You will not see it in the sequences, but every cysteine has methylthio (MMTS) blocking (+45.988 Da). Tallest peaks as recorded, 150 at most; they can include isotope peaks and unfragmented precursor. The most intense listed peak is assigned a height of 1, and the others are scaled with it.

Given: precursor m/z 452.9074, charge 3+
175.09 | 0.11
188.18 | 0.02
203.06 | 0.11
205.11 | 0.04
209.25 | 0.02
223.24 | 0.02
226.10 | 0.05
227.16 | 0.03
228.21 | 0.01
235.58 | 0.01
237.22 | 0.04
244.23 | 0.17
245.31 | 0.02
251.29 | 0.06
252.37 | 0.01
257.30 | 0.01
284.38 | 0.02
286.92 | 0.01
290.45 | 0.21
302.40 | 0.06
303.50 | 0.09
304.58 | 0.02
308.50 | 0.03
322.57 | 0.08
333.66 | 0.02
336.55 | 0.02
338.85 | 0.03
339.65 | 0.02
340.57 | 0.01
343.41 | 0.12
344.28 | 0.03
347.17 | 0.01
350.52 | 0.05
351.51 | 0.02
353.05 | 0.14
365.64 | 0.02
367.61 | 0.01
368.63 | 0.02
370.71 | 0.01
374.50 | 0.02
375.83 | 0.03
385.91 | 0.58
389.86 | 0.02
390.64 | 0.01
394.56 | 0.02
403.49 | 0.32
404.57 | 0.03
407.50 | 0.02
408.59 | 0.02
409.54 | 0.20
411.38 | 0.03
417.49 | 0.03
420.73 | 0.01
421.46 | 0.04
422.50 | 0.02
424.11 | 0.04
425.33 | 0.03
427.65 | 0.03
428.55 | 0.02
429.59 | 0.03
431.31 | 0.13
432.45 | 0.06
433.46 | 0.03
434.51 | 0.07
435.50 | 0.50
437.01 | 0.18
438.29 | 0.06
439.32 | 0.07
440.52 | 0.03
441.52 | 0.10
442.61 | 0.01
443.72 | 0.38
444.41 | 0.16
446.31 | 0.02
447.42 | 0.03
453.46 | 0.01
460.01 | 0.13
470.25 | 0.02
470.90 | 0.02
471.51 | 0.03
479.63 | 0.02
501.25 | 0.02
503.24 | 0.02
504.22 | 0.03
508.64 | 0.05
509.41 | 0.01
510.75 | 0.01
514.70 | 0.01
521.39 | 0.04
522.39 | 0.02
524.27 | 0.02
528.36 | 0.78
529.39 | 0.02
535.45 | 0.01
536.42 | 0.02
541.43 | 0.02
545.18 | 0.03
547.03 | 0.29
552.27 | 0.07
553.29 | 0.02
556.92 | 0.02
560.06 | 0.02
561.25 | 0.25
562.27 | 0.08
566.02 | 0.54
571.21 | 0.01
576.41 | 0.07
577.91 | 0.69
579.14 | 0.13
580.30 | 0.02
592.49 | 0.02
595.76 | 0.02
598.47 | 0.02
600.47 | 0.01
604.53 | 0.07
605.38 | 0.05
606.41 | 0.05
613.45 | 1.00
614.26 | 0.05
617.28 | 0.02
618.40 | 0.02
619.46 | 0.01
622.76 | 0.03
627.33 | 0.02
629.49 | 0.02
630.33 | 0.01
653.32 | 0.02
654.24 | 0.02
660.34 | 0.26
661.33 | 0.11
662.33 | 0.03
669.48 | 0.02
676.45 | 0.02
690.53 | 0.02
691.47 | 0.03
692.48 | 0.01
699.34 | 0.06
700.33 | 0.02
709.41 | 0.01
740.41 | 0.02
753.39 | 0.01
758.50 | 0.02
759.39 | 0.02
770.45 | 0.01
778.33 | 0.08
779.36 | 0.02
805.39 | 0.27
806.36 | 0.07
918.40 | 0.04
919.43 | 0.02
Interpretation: MAVHLPEFEKR (prob. 99%)
Modified residues: none; Formula: C61H97N17O16S; Calculated monoisotopic mass: 1355.7020 Da; Mass error: -1.2 ppm; Matched intensity: 44%; Bonds covered: 7 of 10; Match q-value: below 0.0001; Precursor neutral mass: 1355.700 Da; Order not shown by the fragments: P6-E7, F8-K10
Peak labels: 175.09 y1; 290.45 y4^2; 805.39 y6; 403.49 y6^2; 918.40 y7; 460.01 y7^2; 528.36 y8^2; 577.91 y9^2; 385.91 y9^3; 613.45 y10^2; 409.54 y10^3; 203.06 b2; 439.32 b4; 552.27 b5; 778.33 b7; 561.25 y4-H2O; 553.29 b5 M+1; 779.36 b7 M+1; 806.36 y6 M+1; 919.43 y7 M+1

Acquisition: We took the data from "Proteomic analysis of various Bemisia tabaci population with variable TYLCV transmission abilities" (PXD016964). Species of origin: Bemisia tabaci. Protease used: trypsin. Instrument of acquisition: LTQ Orbitrap Velos. Low-resolution MS/MS; allow 0.5 m/z on fragment masses.